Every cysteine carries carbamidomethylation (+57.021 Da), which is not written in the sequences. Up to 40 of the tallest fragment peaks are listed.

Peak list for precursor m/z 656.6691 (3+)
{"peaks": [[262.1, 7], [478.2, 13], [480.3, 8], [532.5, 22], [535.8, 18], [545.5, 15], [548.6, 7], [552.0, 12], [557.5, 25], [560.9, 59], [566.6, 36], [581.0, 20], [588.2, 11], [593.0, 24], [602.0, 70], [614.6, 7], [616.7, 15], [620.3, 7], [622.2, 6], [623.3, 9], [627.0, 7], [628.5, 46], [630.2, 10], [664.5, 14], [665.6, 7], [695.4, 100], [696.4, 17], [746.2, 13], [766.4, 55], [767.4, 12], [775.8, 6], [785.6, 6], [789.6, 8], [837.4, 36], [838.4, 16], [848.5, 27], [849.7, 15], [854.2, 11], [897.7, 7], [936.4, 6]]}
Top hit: LRPLPSPSPSVAAGCSESR - high
Molecular formula: C82H138N26O28S
Calculated monoisotopic mass: 1966.9895 Da
Mass error: -2.0 ppm
Backbone bonds with an ion: 11 of 18
Fragment annotation: y2 = 262.1, y4 = 478.2, b4 = 480.3, y11-H2O++ = 552.0, b11-H2O++ = 557.5, y11++ = 560.9, b11++ = 566.6, b12-H2O++ = 593.0, b12++ = 602.0, y5-H2O = 620.3, b13-H2O++ = 628.5, b6 = 664.5, b6 isotope = 665.6, y6 = 695.4, b15++ = 746.2, y7 = 766.4, y7 isotope = 767.4, b16++ = 789.6, y8 = 837.4, y8 isotope = 838.4, b8 = 848.5, b17++ = 854.2, b18++ = 897.7, y9 = 936.4

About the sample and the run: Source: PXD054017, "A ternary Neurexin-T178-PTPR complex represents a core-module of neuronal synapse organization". The study covers Mus musculus and Rattus norvegicus. Recorded for this sample: material: brain membrane fraction; treatment: affinity purification with anti-TAFA2; method: Orbitrap Elite, CID top10. The protease used was trypsin. Fragment ions were generated by CID. Fragments were measured at unit resolution, so match them within 0.5 m/z.